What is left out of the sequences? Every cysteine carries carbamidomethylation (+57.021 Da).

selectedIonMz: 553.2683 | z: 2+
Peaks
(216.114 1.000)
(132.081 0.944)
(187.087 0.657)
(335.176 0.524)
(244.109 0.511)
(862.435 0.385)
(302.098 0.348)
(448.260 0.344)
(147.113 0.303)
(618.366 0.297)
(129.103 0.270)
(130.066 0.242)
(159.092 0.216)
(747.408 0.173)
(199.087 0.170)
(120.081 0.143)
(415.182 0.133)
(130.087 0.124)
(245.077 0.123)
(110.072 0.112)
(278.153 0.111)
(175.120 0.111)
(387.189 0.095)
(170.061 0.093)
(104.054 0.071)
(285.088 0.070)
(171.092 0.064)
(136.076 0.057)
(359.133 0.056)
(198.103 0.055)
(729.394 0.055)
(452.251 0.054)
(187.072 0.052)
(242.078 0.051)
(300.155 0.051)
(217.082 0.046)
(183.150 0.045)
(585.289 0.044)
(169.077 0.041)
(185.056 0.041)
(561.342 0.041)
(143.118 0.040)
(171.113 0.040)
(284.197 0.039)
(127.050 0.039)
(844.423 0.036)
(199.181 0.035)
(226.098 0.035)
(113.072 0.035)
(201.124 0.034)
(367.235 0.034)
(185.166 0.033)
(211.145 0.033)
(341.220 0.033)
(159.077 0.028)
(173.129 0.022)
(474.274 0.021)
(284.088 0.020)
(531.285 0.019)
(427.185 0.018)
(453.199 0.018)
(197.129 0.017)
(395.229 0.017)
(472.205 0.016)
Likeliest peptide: GWDEGLLGMK (0.99)
Modifications: none; Chemical formula: C49H76N12O15S; Calculated mass: 1104.5274 Da; Precursor mass error: -4.8 ppm; Explained intensity: 61%; Protein: FK506-binding protein 1A (fkr-2, P20080); Protein's organism: Neurospora crassa; Precursor neutral mass: 1104.522 Da
Annotated peaks:
104.054: immonium M
129.103: y1-H2O
130.087: y1-NH3
143.118: GL-CO internal
147.113: y1
159.077: EG-CO internal
159.092: immonium W
171.113: GL internal
187.072: EG internal
216.114: a2
217.082: DE-CO internal
226.098: b2-H2O
244.109: b2
245.077: DE internal
278.153: y2
284.088: DEG-H2O internal
284.197: GLL internal
300.155: EGL internal
302.098: DEG internal
335.176: y3
341.220: GLLG internal
359.133: b3
415.182: DEGL internal
448.260: y4
561.342: y5
618.366: y6
729.394: y7-H2O
747.408: y7
844.423: y8-H2O
862.435: y8

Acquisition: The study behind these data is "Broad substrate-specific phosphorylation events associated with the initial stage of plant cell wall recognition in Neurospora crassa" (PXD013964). Biological source: Neurospora crassa. Recorded for this sample: strain: FGSC 2489; genotype: wild type; medium: Vogel's salts, pre-grown on 2% sucrose; treatment: cellobiose; dose: 0.5%; time: 2 minute. Enzyme used for proteolysis: trypsin. The instrument used was Q Exactive.